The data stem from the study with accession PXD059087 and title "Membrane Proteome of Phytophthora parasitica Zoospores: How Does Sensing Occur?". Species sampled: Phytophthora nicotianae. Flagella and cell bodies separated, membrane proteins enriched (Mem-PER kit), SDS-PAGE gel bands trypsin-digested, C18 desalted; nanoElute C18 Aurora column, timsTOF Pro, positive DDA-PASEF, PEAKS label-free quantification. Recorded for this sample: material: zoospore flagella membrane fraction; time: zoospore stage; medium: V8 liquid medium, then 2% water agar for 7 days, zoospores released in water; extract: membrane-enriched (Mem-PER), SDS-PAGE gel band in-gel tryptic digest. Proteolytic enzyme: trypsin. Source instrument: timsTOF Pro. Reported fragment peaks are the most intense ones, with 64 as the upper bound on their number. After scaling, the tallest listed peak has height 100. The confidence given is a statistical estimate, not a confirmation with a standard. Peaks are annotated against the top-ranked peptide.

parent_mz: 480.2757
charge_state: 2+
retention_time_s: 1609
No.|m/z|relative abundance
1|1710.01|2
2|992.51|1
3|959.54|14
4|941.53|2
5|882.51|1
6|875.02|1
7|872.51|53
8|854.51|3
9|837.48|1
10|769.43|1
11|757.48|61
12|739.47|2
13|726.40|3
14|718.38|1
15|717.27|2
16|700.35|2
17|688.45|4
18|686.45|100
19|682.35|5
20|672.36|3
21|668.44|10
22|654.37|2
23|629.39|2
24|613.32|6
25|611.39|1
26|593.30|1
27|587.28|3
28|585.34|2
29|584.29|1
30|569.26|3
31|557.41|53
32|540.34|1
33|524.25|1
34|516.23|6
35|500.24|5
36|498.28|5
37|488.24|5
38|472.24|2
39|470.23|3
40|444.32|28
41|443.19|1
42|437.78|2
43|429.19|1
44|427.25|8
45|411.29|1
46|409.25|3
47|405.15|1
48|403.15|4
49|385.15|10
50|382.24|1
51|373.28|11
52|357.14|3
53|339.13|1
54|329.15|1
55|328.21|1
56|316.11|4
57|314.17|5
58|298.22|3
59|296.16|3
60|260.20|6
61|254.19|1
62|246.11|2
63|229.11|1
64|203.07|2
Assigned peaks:
mz,ion
260.20,y2
373.28,y3
444.32,y4
557.41,y5
686.45,y6
757.48,y7
872.51,y8
203.07,b2
403.15,b4
516.23,b5
700.35,b7
668.44,y6-H2O
739.47,y7-H2O
854.51,y8-H2O
569.26,b6-H2O
682.35,b7-H2O
246.11,a3
488.24,a5
672.36,a7
959.54,parent
296.16,internal-AEI-H2O
314.17,internal-AEI
316.11,internal-N[Deamidated]AE
427.25,internal-EIAL
Likeliest peptide: SN[Deamidated]AEIALLK
How sure: 99%
PTMs: deamidation on N2 | Molecular formula: C42H74N10O15 | Theoretical neutral mass: 958.5335 Da | Error: +3.5 ppm | Matched intensity: 82% | Bond coverage: 7 of 8 | Measured neutral mass: 958.537 Da | Residues the ladder does not order: L8-K9